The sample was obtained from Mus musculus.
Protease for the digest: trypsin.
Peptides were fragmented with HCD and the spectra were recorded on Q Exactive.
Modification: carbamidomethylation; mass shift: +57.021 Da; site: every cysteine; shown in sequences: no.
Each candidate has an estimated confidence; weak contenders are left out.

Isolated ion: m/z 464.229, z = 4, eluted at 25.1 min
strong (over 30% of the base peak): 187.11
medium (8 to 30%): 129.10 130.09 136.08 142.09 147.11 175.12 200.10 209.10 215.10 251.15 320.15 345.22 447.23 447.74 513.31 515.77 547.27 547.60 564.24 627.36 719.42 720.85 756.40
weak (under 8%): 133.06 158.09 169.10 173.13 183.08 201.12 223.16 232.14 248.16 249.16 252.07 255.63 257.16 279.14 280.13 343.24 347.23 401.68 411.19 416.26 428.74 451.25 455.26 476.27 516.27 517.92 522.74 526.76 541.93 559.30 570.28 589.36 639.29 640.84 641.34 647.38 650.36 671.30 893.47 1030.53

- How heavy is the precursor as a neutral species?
  Result 1852.887 Da; calc: (m/z − 1.00728) × 4.

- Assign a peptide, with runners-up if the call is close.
  DVAQCHLHHENPALGR
Chance of being right: 0.99

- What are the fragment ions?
  158.09 y1-NH3 | 169.10 internal-PA | 175.12 y1 | 187.11 a2 | 200.10 internal-AQ | 215.10 b2 | 223.16 internal-HL-CO | 232.14 y2 | 251.15 internal-HL | 257.16 y5^2 | 345.22 y3 | 416.26 y4 | 447.23 y8^2 | 513.31 y5 | 515.77 y9^2 | 547.27 y14^3 | 547.60 y14^3+i | 627.36 y6 | 640.84 y11^2 | 641.34 y11^2+i | 671.30 b11^2 | 720.85 y12^2 | 756.40 y7 | 893.47 y8 | 1030.53 y9

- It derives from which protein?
  IQ motif and SEC7 domain-containing protein 2 (Iqsec2, Q5DU25), residues 153 to 168.

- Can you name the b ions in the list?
  b2 and b11.